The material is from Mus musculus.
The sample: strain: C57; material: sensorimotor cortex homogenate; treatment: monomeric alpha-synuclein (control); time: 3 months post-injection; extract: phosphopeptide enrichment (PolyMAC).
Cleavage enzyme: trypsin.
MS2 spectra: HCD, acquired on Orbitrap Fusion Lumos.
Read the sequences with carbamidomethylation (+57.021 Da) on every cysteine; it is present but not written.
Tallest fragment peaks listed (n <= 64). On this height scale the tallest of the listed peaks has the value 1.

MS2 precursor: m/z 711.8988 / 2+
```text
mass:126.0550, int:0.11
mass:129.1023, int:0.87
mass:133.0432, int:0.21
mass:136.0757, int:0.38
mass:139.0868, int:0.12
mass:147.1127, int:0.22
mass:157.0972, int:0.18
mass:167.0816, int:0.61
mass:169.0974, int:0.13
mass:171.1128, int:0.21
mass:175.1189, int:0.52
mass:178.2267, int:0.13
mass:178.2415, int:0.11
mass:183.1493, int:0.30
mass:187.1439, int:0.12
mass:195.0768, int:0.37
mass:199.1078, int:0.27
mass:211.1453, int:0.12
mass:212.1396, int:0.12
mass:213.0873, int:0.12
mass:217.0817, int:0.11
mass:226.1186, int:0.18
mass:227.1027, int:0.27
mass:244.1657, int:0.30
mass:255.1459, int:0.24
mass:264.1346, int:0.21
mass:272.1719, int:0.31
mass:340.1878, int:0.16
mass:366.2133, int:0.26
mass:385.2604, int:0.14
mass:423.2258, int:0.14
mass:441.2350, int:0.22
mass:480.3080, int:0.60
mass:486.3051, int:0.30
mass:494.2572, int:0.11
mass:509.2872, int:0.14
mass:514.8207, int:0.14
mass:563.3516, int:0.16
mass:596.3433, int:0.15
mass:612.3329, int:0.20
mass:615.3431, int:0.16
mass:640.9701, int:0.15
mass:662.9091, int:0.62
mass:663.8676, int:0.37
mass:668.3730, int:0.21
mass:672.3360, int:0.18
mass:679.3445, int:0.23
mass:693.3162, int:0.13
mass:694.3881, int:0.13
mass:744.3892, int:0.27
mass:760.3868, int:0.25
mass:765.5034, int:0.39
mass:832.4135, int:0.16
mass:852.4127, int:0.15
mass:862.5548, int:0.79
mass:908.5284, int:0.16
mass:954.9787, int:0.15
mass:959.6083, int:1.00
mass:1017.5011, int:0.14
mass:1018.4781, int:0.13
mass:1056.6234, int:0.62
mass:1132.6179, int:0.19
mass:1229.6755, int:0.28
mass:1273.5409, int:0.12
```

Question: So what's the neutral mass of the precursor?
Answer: 1421.783 Da, found by subtracting 1.00728 from the m/z and multiplying the difference by 2.

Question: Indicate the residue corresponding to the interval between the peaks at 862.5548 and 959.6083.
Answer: The interval measures 97.0535 and matches proline (P), residue mass 97.0528.

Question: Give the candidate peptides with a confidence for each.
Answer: KAPS[Phospho]PPPLGLPLR
Confidence: high
Other possibilities: none

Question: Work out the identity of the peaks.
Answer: {"y1": 175.1189, "b4-H3PO4": 366.2133, "y3": 385.2604, "y9^2": 480.3080, "y10-H3PO4^2": 514.8207, "y11-H3PO4^2": 563.3516, "y11^2": 612.3329, "prec-H3PO4^2": 662.9091, "y7": 765.5034, "y8": 862.5548, "y9": 959.6083}